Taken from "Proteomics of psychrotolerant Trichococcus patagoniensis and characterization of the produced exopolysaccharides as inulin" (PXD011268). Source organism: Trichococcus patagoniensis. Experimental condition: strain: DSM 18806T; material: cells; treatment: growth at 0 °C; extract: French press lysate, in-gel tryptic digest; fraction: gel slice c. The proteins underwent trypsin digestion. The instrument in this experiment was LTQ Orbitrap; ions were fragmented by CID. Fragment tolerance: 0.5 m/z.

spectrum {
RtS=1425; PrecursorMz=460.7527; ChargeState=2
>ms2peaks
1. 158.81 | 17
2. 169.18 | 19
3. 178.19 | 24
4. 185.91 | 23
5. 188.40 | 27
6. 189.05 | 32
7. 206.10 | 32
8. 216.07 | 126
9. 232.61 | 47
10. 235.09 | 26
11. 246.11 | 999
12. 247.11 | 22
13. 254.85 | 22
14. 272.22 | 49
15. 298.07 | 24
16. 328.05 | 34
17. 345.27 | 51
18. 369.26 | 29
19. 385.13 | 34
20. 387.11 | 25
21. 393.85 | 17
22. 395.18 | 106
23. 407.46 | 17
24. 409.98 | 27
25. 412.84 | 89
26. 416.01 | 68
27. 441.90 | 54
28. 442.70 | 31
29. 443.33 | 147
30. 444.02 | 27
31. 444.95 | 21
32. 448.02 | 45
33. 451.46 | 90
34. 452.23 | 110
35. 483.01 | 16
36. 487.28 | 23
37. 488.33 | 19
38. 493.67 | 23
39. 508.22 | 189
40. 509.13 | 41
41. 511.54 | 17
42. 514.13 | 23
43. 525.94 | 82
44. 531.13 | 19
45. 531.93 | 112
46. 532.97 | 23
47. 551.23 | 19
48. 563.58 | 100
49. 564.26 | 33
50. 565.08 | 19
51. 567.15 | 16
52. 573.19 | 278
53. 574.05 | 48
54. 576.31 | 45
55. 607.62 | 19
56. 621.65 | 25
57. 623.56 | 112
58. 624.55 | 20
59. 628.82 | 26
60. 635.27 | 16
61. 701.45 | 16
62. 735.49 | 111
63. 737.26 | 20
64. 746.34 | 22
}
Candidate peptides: {"GQNLLGYR": "highly likely"}
Elemental formula: C40H65N13O12 | Explained intensity: 15% | Bond coverage: 4 of 7
Annotated peaks: 395.18: y3, 508.22: y4, 735.49: y6, 185.91: b2, 746.34: b7, 272.22: a3, 451.46: precursor-H2O 2+